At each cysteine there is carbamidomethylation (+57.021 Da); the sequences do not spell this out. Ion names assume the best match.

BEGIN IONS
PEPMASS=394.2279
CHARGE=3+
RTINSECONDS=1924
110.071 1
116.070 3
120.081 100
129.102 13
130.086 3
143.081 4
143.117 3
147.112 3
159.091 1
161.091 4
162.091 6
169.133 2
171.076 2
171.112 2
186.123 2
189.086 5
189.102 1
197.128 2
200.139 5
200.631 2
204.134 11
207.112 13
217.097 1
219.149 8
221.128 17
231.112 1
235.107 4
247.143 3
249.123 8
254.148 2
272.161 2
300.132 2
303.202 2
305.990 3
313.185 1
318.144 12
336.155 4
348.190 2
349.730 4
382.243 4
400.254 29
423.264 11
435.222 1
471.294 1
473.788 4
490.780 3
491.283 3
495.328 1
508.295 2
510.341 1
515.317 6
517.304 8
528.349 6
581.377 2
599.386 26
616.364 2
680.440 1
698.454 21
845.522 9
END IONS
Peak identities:
147.112: y1
204.134: y2
303.202: y3
400.254: y4
200.631: y4(2+)
528.349: y5
599.386: y6
698.454: y7
349.730: y7(2+)
845.522: y8
423.264: y8(2+)
473.788: y9(2+)
517.304: y10(2+)
235.107: b2
336.155: b3
129.102: y1-18
130.086: y1-17
186.123: y2-18
382.243: y4-18
508.295: y10-18(2+)
217.097: b2-18
318.144: b3-18
207.112: a2
143.117: internal VA-28
161.091: internal ST-28
169.133: internal PV-28
171.076: internal ST-18
171.112: internal VA
189.086: internal ST
197.128: internal PV
200.139: internal AK
219.149: internal FV-28
221.128: internal TF-28
231.112: internal TF-18
247.143: internal FV
249.123: internal TF
254.148: internal PVG
348.190: internal TFV
435.222: internal STFV
120.081: immonium F
First choice: FSTFVAKPVGK (99%)
Modified residues: none; Elemental formula: C57H89N13O14; Precursor mass error: -2.8 ppm; Cleavages seen: 10 of 10; Species: Homo sapiens

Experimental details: The sample comes from Homo sapiens. Method used for fragmentation: HCD.